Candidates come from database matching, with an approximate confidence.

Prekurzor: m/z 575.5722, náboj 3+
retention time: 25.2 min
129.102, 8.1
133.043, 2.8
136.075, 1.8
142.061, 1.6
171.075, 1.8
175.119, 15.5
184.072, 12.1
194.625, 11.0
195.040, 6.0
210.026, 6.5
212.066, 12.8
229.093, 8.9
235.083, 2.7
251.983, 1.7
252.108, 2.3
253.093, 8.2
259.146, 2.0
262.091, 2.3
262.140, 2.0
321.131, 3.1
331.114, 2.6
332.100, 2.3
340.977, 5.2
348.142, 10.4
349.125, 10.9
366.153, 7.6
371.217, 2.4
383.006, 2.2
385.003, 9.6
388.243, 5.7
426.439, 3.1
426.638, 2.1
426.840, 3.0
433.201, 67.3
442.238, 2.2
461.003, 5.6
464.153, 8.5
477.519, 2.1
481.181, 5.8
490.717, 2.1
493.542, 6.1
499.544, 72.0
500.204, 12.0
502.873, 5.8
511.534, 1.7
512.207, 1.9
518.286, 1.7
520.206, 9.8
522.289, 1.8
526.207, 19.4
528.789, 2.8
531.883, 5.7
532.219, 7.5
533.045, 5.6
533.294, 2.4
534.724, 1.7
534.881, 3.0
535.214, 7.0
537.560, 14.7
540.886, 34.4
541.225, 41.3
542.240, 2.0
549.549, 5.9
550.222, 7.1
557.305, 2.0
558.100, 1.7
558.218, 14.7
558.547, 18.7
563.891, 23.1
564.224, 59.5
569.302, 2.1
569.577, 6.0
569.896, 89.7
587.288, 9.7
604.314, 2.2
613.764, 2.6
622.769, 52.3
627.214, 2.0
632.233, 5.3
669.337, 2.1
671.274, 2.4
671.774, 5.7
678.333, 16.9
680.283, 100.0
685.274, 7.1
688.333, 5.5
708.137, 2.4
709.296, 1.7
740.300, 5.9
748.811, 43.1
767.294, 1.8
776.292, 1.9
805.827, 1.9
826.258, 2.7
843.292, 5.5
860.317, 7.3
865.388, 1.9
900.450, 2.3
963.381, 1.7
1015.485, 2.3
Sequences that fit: {"NNHN[Deamidated]YTDC[Carbamidomethyl]TSEGRR": "almost certain"}
Cleavages seen: 10 of 13
From protein: Fibronectin (FN1, P02751)
Organism: Homo sapiens
Order taken from the database: Y5-T6, C8-T9, G12-R13
Marked peaks:
175.119 → y1
388.243 → y3
194.625 → y3++
259.146 → y4++
604.314 → y5
865.388 → y7
433.201 → y7++
490.717 → y8++
622.769 → y10++
680.283 → y11++
748.811 → y12++
499.544 → y12+++
805.827 → y13++
537.560 → y13+++
229.093 → b2
366.153 → b3
481.181 → b4
860.317 → b7
371.217 → y3-NH3
587.288 → y5-NH3
688.333 → y6-NH3
613.764 → y10-H2O++
671.274 → y11-H2O++
671.774 → y11-NH3++
740.300 → y12-NH3++
212.066 → b2-NH3
348.142 → b3-H2O
349.125 → b3-NH3
464.153 → b4-NH3
627.214 → b5-NH3
843.292 → b7-NH3
767.294 → b13-NH3++
569.577 → parent-H2O+++
569.896 → parent-NH3+++
252.108 → NH internal
253.093 → HN[Deamidated] internal
133.043 → imm C(cam)
136.075 → imm Y

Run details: Species of origin: Homo sapiens. Fragmented using HCD.